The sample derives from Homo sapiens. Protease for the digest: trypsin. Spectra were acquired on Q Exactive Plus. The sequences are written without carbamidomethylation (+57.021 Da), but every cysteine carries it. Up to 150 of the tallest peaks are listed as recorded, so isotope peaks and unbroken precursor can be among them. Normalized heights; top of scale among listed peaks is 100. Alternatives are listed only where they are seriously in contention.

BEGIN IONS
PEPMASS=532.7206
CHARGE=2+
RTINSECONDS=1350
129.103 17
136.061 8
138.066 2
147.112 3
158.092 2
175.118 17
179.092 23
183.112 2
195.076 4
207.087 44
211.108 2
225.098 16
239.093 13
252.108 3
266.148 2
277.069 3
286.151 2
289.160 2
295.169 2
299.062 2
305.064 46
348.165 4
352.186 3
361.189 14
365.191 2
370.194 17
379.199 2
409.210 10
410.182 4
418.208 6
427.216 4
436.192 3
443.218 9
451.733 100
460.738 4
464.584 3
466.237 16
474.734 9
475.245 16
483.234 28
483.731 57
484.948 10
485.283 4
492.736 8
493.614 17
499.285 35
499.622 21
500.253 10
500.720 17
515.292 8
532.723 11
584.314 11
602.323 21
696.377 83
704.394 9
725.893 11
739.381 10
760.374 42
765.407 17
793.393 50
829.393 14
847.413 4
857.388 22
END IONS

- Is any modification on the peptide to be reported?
  Yes, this peptide has phosphorylation on S2 and oxidation on M6.

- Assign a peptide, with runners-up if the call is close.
  1) HS[Phospho]PVQM[Oxidation]NR | confident

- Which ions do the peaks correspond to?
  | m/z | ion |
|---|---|
| 696.377 | y6-64 |
| 483.731 | p-98^2 |
| 305.064 | b2 |
| 207.087 | b2-98 |
| 760.374 | y6 |
| 175.118 | y1 |
| 500.720 | p-64^2 |
| 829.393 | y7-98 |
| 532.723 | p^2 |
| 500.253 | y4-64 |
| 436.192 | y3 |
| 277.069 | a2 |
| 158.092 | y1-17 |
| 289.160 | y2 |

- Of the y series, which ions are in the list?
  y1, y2, y3 and y6.

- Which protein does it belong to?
  F-BAR domain only protein 2 (FCHO2, Q0JRZ9), residues 393 to 400.

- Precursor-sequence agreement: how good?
  The m/z calculates to 532.7208, so the error is -0.4 ppm.

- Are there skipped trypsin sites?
  None present.